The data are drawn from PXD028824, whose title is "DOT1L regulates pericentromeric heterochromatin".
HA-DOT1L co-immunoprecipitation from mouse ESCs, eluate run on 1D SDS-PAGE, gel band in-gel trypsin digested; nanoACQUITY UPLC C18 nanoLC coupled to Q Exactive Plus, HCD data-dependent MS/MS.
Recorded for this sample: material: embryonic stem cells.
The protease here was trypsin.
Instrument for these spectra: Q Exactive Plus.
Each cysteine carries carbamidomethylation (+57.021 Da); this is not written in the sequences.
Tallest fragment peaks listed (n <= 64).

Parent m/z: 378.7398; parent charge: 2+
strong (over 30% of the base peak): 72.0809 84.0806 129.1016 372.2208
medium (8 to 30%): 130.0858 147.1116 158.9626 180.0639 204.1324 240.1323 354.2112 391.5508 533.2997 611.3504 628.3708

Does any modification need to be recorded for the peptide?
No, none to report.

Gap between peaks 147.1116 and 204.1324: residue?
gap=57.0208; residue=glycine (G); residue mass=57.0215

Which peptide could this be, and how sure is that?
KQKPAGK (98%)

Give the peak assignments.
84.08 = imm. K-NH3, 129.10 = y1-H2O, 130.09 = y1-NH3, 147.11 = y1, 204.13 = y2, 240.13 = b2-NH3, 354.21 = y4-H2O, 372.22 = y4, 611.35 = y6-NH3, 628.37 = y6

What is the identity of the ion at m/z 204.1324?
The peak at m/z 204.1324 comes from y2, that is, the last 2 residues (GK), charge 1+.

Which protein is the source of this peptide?
Large ribosomal subunit protein uL4 (Rpl4, Q9D8E6), residues 392 to 398.

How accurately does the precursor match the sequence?
The expected m/z is 378.7400, making the error -0.4 ppm.